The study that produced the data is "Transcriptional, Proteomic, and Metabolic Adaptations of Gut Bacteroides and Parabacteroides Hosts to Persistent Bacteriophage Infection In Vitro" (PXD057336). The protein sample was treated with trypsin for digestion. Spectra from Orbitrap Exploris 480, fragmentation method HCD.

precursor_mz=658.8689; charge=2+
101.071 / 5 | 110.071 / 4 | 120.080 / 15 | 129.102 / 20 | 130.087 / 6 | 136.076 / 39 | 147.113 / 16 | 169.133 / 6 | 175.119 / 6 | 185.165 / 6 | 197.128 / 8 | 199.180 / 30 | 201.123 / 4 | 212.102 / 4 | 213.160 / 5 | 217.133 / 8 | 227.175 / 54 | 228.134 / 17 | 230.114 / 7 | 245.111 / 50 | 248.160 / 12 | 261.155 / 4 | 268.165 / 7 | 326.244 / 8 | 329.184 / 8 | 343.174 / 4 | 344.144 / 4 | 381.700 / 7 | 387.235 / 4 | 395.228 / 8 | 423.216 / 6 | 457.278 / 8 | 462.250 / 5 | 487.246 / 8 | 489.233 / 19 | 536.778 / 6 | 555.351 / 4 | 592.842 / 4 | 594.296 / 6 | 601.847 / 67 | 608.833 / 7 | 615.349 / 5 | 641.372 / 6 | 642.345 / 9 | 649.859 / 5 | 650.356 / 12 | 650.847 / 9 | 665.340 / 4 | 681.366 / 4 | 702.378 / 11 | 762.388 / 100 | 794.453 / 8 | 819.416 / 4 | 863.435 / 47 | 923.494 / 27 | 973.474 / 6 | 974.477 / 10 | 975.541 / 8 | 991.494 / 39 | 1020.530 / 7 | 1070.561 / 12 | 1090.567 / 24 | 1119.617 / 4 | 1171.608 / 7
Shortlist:
1. LLVQTPASFGQR: 0.99
Modified residues: none
Molecular formula: C59H97N17O17
Calculated monoisotopic mass: 1315.7248 Da
Precursor error: -1.2 ppm
Matched intensity: 51%
Bonds covered: 7 of 11
Residues whose order the peaks leave open: S8-Q11
Peak assignments: 101.071 = Imm-Q, 120.080 = Imm-F, 175.119 = y1, 185.165 = LV-CO internal, 199.180 = a2, 212.102 = QT-H2O internal, 213.160 = LV internal, 227.175 = b2, 228.134 = VQ internal, 230.114 = QT internal, 326.244 = b3, 329.184 = VQT internal, 343.174 = y3-NH3, 381.700 = y7++, 423.216 = y8-H2O++, 487.246 = y9-H2O++, 536.778 = y10-H2O++, 555.351 = b5, 594.296 = y5, 649.859 = precursor-H2O++, 650.356 = precursor-NH3++, 665.340 = y6, 762.388 = y7, 863.435 = y8, 973.474 = y9-H2O, 974.477 = y9-NH3, 991.494 = y9, 1090.567 = y10